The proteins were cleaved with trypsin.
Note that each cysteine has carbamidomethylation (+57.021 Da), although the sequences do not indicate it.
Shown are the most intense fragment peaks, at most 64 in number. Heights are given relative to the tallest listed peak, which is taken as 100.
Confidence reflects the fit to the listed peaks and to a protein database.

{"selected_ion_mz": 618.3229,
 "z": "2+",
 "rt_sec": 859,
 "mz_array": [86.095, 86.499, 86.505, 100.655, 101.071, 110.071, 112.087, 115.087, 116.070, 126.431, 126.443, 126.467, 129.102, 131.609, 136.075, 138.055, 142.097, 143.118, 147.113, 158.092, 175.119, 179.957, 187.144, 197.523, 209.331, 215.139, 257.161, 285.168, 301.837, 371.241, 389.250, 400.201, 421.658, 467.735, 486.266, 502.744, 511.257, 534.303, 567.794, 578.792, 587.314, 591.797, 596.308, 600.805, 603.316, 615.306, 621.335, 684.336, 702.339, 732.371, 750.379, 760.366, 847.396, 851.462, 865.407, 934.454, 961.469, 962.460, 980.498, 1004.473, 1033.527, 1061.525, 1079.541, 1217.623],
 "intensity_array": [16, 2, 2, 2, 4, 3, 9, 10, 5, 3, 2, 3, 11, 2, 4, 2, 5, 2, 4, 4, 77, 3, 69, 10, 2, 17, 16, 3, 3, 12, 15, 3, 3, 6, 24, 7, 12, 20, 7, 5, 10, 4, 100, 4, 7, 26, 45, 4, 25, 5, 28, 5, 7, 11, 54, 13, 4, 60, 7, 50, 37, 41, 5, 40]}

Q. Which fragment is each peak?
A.
m/z 175.119: y1 +R
m/z 534.303: y4 +PYV
m/z 621.335: y5 +S
m/z 750.379: y6 +E
m/z 865.407: y7 +D
m/z 511.257: y8++ +R
m/z 567.794: y9++ +L
m/z 215.139: b2 +TL
m/z 371.241: b3 +R
m/z 486.266: b4 +D
m/z 615.306: b5 +E
m/z 702.339: b6 +S
m/z 400.201: b7++ +P
m/z 962.460: b8 +Y
m/z 1061.525: b9 +V
m/z 158.092: y1-NH3
m/z 257.161: y2-NH3
m/z 603.316: y5-H2O
m/z 732.371: y6-H2O
m/z 847.396: y7-H2O
m/z 1004.473: y8-NH3
m/z 502.744: y8-NH3++
m/z 684.336: b6-H2O
m/z 187.144: a2
m/z 587.314: a5
m/z 1033.527: a9
m/z 86.095: Imm-L/I
m/z 112.087: Imm-R-NH3
m/z 136.075: Imm-Y

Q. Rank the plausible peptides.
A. TLRDESPYVR
Chance of being right: 99%
Competing matches: -

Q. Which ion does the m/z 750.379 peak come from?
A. The peak at m/z 750.379 comes from y6, that is, the last 6 residues (ESPYVR), charge 1+.

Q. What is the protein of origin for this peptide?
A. AP complex subunit beta (SMACR_06034, A0A8S8ZAG0), residues 133 to 142.